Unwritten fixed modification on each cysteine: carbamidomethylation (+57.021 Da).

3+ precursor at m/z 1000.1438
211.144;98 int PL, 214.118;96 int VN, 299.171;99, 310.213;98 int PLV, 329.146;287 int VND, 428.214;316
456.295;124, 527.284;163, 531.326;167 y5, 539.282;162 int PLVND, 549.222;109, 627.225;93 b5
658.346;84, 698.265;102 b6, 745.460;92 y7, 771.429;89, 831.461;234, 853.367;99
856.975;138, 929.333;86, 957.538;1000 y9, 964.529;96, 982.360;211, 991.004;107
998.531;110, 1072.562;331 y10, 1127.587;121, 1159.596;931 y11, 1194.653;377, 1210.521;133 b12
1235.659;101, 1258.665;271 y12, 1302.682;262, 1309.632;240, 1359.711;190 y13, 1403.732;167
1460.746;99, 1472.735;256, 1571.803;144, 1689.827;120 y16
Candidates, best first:
#1 M[Oxidation]M[Oxidation]GFQASGSAPLVNDTTVSDPDTIATAIR | 90%
Modified residues: oxidation on M1 and oxidation on M2
Formula: C125H204N34O47S2
Monoisotopic mass: 2997.4060 Da
Precursor error: +1.2 ppm
Bond coverage: 11 of 28
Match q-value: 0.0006

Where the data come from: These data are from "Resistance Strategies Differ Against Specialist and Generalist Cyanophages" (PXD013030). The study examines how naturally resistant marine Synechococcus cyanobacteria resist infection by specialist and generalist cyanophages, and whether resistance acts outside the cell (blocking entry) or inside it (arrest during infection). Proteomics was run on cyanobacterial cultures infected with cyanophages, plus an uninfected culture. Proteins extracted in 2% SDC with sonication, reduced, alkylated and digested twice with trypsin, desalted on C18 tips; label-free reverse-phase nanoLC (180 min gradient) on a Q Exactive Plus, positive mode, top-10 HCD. Experimental condition: organism: Synechococcus; treatment: cyanophage infection. Proteins were digested with trypsin. Fragmented by HCD.